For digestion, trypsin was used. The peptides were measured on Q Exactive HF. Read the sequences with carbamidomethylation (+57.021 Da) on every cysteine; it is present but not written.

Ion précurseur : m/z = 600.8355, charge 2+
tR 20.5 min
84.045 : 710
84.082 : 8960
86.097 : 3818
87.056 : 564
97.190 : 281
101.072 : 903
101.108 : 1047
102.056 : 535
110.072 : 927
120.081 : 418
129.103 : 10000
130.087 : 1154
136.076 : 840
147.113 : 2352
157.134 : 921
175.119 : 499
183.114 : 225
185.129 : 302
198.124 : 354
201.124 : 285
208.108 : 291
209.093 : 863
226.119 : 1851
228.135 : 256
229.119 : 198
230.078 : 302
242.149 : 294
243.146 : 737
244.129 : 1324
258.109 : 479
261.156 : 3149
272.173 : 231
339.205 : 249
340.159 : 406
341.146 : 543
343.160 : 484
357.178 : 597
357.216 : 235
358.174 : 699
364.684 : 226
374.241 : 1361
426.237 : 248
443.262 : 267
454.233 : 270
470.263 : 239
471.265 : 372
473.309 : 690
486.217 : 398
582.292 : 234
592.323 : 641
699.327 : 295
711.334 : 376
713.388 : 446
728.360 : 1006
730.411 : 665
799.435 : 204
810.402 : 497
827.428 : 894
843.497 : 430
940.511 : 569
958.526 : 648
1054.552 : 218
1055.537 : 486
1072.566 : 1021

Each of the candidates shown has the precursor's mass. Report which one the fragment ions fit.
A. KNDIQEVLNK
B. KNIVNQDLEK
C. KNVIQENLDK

A, peptide KNDIQEVLNK. Series b and y, matched ions: 15 for A, 5 for B and 6 for C.

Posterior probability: 0.99
Matched peaks: 84.045 (immonium E-H2O); 84.082 (immonium K-NH3); 86.097 (immonium L/I); 87.056 (immonium N); 101.072 (immonium Q); 101.108 (a_1); 102.056 (immonium E); 129.103 (y_1-H2O); 130.087 (y_1-NH3); 147.113 (y_1); 201.124 (internal DI-CO); 226.119 (b_2-NH3); 228.135 (internal LN); 229.119 (internal DI); 230.078 (internal ND); 242.149 (internal IQ); 243.146 (b_2); 244.129 (y_2-NH3); 258.109 (internal QE); 261.156 (y_2); 340.159 (b_3-H2O); 341.146 (b_3-NH3); 343.160 (internal NDI); 357.178 (internal DIQ); 357.216 (y_3-NH3); 358.174 (b_3); 364.684 (b_6^2+); 374.241 (y_3); 454.233 (b_4-NH3); 470.263 (internal IQEV); 473.309 (y_4); 582.292 (b_5-NH3); 592.323 (precursor-NH3^2+); 711.334 (b_6-NH3); 713.388 (y_6-NH3); 728.360 (b_6); 730.411 (y_6); 799.435 (a_7); 810.402 (b_7-NH3); 827.428 (b_7); 843.497 (y_7); 940.511 (b_8); 958.526 (y_8); 1054.552 (b_9); 1055.537 (y_9-NH3); 1072.566 (y_9)